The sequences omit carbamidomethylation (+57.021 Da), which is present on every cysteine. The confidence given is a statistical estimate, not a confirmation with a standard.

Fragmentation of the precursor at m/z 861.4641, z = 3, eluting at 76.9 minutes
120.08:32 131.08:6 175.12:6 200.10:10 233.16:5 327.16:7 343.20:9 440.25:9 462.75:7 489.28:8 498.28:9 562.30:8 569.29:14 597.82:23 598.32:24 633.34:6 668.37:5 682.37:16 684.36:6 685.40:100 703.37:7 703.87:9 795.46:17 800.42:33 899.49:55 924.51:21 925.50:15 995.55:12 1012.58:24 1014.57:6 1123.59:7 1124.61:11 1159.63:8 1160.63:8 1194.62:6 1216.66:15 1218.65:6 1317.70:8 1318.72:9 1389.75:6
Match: PGTALELLEAQAATGFIVDPVSNLR - 0.99
PTMs: none
Formula: C115H188N30O37
Matched intensity: 74%
Backbone bonds with an ion: 18 of 24
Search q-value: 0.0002
Organism: Homo sapiens
Measured neutral mass: 2581.370 Da
Order not shown by the fragments: P1-A4, P20-V21, S22-L24
Fragment assignments:
mz,ion
175.12,y1
489.28,y4
685.40,y6
343.20,y6(2+)
800.42,y7
899.49,y8
1012.58,y9
1159.63,y10
1216.66,y11
1317.70,y12
327.16,b4
440.25,b5
569.29,b6
682.37,b7
795.46,b8
924.51,b9
995.55,b10
1123.59,b11
1194.62,b12
668.37,y6-17
498.28,y9-17(2+)
200.10,int(AQ)
120.08,Imm-F
1160.63,y10+i

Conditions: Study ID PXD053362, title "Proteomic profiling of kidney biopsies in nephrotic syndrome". Source species: Homo sapiens. Kidney biopsies from children and adults with idiopathic nephrotic syndrome, classified as minimal change disease or focal segmental glomerulosclerosis across three age groups, were laser-microdissected into glomeruli and tubulointerstitium and analysed by label-free proteomics. The aim was to find proteomic patterns related to histological pattern and age. Recorded for this sample: material: laser-microdissected kidney biopsy tissue (FFPE); clinical group: idiopathic nephrotic syndrome. Peptides were produced with trypsin as the protease. Spectra from Orbitrap Exploris 480, fragmentation method HCD.